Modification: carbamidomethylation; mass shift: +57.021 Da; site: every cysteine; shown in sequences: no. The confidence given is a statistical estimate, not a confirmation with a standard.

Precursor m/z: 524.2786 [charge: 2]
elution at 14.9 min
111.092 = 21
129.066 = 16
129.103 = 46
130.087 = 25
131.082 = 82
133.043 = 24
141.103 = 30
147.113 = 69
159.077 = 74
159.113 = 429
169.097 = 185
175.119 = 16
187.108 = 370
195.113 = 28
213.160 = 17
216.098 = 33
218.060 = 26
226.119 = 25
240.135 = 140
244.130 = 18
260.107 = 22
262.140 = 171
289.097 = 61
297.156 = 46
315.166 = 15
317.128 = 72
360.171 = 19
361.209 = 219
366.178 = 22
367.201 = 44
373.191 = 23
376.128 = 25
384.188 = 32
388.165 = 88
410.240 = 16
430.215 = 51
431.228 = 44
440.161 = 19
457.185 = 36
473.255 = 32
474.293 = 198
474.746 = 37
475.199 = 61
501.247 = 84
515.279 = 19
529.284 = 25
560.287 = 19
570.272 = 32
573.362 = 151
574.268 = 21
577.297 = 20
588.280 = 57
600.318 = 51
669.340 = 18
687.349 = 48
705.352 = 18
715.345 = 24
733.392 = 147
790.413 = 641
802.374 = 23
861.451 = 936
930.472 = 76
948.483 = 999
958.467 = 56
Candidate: VSAGCVIVDK
Certainty: 99%
PTMs: only the fixed ones
Elemental formula: C44H78N12O15S
Mass error: -0.4 ppm
Matched intensity: 90%
Species: Vibrio cholerae
Precursor neutral mass: 1046.543 Da
Order not shown by the fragments: none
Ions assigned: 129.066 = int. AG, 129.103 = y1-H2O, 130.087 = y1-NH3, 131.082 = int. SA-CO, 133.043 = C(cam) immonium, 147.113 = y1, 159.077 = int. SA, 159.113 = a2, 169.097 = b2-H2O, 187.108 = b2, 213.160 = int. VI, 216.098 = int. SAG, 218.060 = int. GC, 240.135 = b3-H2O, 244.130 = y2-H2O, 260.107 = int. CV, 262.140 = y2, 289.097 = int. AGC, 297.156 = b4-H2O, 315.166 = b4, 317.128 = int. GCV, 361.209 = y3, 367.201 = y6²⁺, 373.191 = int. CVI, 376.128 = int. SAGC, 388.165 = int. AGCV, 430.215 = int. GCVI, 431.228 = y8²⁺, 457.185 = b5-H2O, 474.293 = y4, 474.746 = y9²⁺, 475.199 = b5, 515.279 = precursor-H2O²⁺, 573.362 = y5, 574.268 = b6, 669.340 = b7-H2O, 687.349 = b7, 733.392 = y6, 790.413 = y7, 861.451 = y8, 930.472 = y9-H2O, 948.483 = y9

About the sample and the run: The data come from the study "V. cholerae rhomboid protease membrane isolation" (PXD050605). Species: Vibrio cholerae O1 biovar El Tor str. N16961. Recorded for this sample: strain: N16961; material: membrane fraction; fraction: gel band 10. Proteins were proteolysed with trypsin. Run on Orbitrap Fusion Lumos.